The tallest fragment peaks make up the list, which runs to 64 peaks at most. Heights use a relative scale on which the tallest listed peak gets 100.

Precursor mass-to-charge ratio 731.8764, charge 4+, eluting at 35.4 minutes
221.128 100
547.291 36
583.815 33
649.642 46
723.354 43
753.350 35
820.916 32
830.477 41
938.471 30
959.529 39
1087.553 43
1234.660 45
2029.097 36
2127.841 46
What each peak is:
  830.477 y7
  959.529 y8 +E
  1087.553 y9 +Q
  1234.660 y10 +F
  938.471 y16(2+)
  723.354 b14-H2O(2+)
ID: QALKDAAVDHGNDQVKFQEDLLNISR
Match confidence: uncertain, 60%
Other possibilities: nothing close

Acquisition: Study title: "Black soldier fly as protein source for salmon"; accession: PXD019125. Species sampled: Salmo salar. Sample conditions: material: skin mucus; time: 7 weeks of feeding. Enzyme: trypsin. Acquisition details: instrument Q Exactive, fragmentation HCD.